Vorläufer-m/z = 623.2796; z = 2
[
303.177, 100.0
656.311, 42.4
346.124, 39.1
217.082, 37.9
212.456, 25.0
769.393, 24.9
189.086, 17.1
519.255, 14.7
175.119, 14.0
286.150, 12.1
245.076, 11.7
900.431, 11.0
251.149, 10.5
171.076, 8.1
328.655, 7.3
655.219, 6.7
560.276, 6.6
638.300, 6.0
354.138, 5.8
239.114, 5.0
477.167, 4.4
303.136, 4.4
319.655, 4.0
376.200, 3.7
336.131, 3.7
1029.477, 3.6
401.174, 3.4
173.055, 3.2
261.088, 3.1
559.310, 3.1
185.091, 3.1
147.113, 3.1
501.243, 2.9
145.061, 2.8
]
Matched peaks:
  175.119 y1
  303.177 y2
  519.255 y4
  656.311 y5
  328.655 y5^2+
  769.393 y6
  900.431 y7
  1029.477 y8
  217.082 b2
  346.124 b3
  477.167 b4
  286.150 y2-NH3
  401.174 y3-NH3
  501.243 y4-H2O
  638.300 y5-H2O
  319.655 y5-H2O^2+
  376.200 y6-H2O^2+
  189.086 a2
  239.114 HT internal
  245.076 DE internal
  251.149 LH internal
  261.088 EM internal
  336.131 HTD-H2O internal
  354.138 HTD internal
Leading candidate: TDEMLHTDQR, 99%
Intensity explained: 85% | Backbone bonds with an ion: 7 of 9 | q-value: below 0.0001 | Protein match: AT-rich interactive domain-containing protein 1A (ARID1A, O14497) | Position in protein: 1529-1538 | Taxon: Homo sapiens | Neutral mass: 1244.545 Da | Stretches of unproven order: T1-D2, T7-D8

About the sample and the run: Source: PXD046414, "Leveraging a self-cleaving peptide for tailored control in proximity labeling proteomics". Sample species: Homo sapiens. The sample: material: cells; extract: streptavidin pull-down of biotinylated proteins. The digesting enzyme was trypsin. Instrument | Q Exactive HF. Peaks come from MaxQuant's processed lists, in which most multiply charged fragments are given as 1+.